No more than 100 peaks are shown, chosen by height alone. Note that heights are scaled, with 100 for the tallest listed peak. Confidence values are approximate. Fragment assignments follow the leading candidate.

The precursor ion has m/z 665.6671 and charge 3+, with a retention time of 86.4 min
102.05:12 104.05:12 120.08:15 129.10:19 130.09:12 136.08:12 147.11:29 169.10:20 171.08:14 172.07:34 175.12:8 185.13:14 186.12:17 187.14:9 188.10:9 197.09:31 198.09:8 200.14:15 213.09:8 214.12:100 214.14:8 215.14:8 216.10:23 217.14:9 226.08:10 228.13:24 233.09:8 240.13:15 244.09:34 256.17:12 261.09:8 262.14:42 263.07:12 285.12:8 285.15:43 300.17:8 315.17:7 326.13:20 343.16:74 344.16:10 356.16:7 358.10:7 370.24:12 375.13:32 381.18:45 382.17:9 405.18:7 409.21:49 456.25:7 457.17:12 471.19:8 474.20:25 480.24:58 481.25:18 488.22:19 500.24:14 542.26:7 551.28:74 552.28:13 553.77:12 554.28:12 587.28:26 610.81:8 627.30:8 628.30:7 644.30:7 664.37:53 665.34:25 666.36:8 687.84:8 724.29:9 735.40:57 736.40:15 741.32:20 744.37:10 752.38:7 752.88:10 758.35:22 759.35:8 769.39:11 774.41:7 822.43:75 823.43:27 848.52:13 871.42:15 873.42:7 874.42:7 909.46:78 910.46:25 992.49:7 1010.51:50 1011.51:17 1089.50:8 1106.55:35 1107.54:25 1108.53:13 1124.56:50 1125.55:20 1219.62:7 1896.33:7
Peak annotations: 147.11 [y1 +K], 262.14 [y2 +D], 409.21 [y3 +F], 480.24 [y4 +A], 551.28 [y5 +A], 735.40 [y7 +AL], 822.43 [y8 +S], 909.46 [y9 +S], 1010.51 [y10 +T], 1124.56 [y11 +N], 214.12 [b2 +VN], 343.16 [b3 +E], 474.20 [b4 +M], 587.28 [b5 +L], 644.30 [b6 +G], 758.35 [b7 +N], 871.42 [b8 +I], 129.10 [y1-H2O], 130.09 [y1-NH3], 992.49 [y10-H2O], 1106.55 [y11-H2O], 553.77 [y11-H2O^2], 1219.62 [y12-H2O], 610.81 [y12-NH3^2], 752.88 [y15-NH3^2], 197.09 [b2-NH3], 326.13 [b3-NH3], 457.17 [b4-NH3], 741.32 [b7-NH3], 186.12 [a2], 315.17 [a3], 172.07 [int(GN)], 185.13 [int(AL)], 188.10 [int(NT-CO)], 198.09 [int(NT-H2O)], 200.14 [int(NI-CO)], 216.10 [int(NT)], 226.08 [int(NE-H2O)], 228.13 [int(NI)], 233.09 [int(EM-CO)], 244.09 [int(NE)], 256.17 [int(ALA)], 261.09 [int(EM)], 285.15 [int(LGN)], 375.13 [int(NEM)], 405.18 [int(AAFD)], 488.22 [int(NEML)], 102.05 [imm(E)], 104.05 [imm(M)], 120.08 [imm(F)], 344.16 [b3 13C], 481.25 [y4 13C], 552.28 [y5 13C], 554.28 [y11-H2O^2 13C], 736.40 [y7 13C], 759.35 [b7 13C], 823.43 [y8 13C], 910.46 [y9 13C], 1011.51 [y10 13C], 1107.54 [y11-H2O 13C]
Top hit: VNEMLGNINTSSALAAFDK
Estimated confidence: 0.99
Precursor error: +0.8 ppm | Intensity explained: 76% | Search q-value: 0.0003 | Residues the ladder does not order: V1-N2, A13-L14

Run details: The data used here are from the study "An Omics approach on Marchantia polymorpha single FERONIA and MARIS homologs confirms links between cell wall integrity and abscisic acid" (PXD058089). Derived from Marchantia polymorpha. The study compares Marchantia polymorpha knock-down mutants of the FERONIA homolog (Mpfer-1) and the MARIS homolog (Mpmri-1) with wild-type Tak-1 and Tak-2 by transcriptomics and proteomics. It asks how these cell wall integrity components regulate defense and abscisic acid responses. Recorded for this sample: run type: fraction series; material: thallus with rhizoids; pooled conditions: Tak-1, Tak-2, Mpfer-1, Mpmri-1; extract: strong cation exchange fractionation; fraction: SCX fraction 5. The peptides result from digestion with trypsin. Spectra were recorded on Q Exactive Plus using HCD fragmentation.